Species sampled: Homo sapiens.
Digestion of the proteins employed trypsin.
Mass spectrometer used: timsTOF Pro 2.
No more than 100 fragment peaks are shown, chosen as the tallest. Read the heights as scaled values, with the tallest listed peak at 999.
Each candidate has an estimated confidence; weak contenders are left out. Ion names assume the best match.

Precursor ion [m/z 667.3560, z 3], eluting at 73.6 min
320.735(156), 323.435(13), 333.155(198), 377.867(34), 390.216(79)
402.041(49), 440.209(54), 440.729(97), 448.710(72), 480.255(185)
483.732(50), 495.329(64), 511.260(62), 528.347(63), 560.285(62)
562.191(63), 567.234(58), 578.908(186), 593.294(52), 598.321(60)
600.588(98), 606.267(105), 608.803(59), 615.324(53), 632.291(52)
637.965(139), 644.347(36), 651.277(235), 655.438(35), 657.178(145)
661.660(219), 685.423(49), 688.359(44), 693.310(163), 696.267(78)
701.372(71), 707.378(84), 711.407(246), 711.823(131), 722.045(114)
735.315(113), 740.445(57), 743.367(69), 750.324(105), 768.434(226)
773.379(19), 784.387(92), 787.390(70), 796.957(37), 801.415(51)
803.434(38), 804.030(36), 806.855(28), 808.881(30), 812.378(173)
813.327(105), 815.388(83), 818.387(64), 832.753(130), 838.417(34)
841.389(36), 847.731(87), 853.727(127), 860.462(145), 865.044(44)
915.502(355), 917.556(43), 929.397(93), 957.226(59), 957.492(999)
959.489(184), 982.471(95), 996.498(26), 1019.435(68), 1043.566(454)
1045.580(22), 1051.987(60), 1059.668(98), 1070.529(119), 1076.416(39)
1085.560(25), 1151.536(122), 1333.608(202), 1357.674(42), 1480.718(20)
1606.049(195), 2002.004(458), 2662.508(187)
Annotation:
- y5, 593.294
- y7 +PI, 803.434
- y8 +G, 860.462
- y9 +P, 957.492
- y10 +Q, 1085.560
- y15++, 801.415
- y17+++ +EL, 615.324
- b5, 598.321
- b6 +L, 711.407
- b7 +G, 768.434
- b8 +F, 915.502
- b9 +Q, 1043.566
- y6-H2O, 688.359
- int(GFQ), 333.155
Candidate sequences:
1) RELQALGFQPGPITDTTR | 99%
Mass error: -1.3 ppm
Bonds covered: 10 of 17
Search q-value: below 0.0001
Protein match: LEM domain-containing protein 2 (LEMD2, Q8NC56)
Taxon: Homo sapiens
Precursor neutral mass: 1999.046 Da
Order taken from the database: E2-L3, Q4-A5, P12-I13, T14-R18